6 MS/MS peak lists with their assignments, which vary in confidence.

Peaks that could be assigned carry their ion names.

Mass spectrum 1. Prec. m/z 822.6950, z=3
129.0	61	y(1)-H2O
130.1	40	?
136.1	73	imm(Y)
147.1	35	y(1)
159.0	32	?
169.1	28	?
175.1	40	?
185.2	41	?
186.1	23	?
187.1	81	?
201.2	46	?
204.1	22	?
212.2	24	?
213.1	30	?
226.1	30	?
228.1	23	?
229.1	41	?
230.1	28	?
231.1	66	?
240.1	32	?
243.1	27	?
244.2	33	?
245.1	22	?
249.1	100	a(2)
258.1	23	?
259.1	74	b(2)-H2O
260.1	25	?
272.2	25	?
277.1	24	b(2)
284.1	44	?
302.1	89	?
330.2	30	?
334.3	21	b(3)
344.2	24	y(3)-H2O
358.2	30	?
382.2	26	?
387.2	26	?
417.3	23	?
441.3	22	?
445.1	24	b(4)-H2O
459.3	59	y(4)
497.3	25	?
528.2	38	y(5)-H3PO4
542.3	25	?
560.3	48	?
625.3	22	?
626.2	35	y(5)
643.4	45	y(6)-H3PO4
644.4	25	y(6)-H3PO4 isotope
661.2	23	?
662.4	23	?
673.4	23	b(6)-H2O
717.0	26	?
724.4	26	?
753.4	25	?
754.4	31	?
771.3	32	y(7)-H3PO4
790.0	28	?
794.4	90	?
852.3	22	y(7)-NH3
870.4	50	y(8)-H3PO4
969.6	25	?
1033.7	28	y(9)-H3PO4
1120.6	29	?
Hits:
- EFGEDLVEQNSSYVQDS[Phospho]PSKK: 0.90
- EFGEDLVEQNSSYVQDSPS[Phospho]KK: 0.05
Protein's organism: Mus musculus
Observed mass: 2465.063 Da

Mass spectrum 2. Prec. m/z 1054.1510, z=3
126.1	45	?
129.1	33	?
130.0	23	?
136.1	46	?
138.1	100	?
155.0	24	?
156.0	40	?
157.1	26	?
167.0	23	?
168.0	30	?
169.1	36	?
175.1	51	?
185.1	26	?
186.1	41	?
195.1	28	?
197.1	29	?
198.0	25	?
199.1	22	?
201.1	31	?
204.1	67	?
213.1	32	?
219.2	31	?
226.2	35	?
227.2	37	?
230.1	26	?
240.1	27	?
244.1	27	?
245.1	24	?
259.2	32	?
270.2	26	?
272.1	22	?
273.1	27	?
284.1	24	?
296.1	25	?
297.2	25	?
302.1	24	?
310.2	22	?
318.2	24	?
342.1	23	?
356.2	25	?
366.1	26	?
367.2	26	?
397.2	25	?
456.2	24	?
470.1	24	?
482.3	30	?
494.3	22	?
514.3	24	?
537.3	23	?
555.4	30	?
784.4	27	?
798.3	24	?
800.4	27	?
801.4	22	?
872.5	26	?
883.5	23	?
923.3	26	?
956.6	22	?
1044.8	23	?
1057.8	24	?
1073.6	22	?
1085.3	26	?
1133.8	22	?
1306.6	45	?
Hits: no peptide assigned
Observed mass: 3159.431 Da

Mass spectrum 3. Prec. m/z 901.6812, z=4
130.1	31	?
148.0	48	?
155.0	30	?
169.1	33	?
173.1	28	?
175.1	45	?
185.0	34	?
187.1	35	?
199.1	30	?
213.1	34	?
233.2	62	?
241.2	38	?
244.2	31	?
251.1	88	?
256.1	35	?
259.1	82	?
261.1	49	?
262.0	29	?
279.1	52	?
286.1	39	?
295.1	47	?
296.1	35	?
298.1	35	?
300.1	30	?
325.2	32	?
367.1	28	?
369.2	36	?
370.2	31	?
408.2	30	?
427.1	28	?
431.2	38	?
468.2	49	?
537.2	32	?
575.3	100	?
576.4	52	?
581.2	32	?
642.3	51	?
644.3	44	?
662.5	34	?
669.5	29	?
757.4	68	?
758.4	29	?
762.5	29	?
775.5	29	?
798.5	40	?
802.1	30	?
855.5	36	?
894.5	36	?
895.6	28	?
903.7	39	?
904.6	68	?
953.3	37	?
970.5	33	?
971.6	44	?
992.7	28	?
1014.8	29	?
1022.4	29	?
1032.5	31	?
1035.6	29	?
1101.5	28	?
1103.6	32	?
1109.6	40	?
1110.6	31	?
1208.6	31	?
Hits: unassigned
Observed mass: 3602.696 Da

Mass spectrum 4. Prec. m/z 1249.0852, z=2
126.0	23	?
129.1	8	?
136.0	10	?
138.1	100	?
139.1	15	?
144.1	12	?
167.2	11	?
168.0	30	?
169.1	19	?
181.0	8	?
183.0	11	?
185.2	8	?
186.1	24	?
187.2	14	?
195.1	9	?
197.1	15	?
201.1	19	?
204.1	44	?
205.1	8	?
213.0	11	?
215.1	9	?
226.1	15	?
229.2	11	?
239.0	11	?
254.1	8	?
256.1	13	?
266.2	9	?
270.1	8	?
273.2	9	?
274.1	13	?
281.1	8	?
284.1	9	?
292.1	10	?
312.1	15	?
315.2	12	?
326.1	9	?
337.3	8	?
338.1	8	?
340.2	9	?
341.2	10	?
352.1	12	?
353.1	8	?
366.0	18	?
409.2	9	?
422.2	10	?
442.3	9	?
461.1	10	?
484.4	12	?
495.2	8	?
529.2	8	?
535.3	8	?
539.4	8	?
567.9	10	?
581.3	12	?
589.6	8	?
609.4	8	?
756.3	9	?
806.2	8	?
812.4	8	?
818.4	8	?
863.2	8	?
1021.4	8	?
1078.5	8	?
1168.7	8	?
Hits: not identified
Observed mass: 2496.156 Da

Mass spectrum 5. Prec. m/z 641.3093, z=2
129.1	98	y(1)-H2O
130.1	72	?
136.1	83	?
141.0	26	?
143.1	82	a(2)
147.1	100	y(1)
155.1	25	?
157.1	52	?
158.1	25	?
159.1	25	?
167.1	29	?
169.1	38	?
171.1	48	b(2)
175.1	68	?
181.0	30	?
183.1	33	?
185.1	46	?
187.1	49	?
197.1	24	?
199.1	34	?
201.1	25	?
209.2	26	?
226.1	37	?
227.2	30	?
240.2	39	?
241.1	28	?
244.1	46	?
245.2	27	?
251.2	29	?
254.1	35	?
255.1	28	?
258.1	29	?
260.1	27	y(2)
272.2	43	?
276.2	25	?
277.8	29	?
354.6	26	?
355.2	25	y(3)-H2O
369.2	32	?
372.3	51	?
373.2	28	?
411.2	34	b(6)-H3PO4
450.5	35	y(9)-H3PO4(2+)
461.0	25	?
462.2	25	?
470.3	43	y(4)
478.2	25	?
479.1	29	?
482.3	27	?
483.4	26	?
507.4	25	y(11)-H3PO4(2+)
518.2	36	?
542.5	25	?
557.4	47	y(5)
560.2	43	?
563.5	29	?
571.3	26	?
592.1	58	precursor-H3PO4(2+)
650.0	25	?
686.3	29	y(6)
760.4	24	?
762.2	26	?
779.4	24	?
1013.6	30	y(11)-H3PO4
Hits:
- VAGGS[Phospho]GSESPLLK: 0.80
- VAGGSGS[Phospho]ESPLLK: 0.15
Protein's organism: Mus musculus
Observed mass: 1280.604 Da

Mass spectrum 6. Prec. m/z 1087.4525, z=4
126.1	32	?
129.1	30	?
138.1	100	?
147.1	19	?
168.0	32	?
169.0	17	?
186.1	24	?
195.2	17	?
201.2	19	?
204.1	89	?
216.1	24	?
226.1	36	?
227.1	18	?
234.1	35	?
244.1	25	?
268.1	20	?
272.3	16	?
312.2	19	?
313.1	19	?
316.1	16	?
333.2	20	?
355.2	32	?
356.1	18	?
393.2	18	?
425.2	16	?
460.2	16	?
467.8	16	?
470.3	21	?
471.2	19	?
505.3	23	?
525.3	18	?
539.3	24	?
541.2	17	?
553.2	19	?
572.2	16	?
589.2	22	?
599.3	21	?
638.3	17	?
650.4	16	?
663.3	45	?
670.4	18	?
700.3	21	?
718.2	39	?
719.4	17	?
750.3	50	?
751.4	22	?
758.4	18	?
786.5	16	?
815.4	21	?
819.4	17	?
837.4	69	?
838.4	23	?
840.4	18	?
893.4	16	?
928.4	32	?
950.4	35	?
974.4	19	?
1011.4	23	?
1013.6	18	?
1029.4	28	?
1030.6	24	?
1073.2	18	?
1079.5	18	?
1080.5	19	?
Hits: none found
Observed mass: 4345.781 Da

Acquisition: Derived from Mus musculus. The mass spectrometer used for acquisition was Orbitrap Fusion Lumos. The fragment scans are low resolution (about ±0.5 m/z).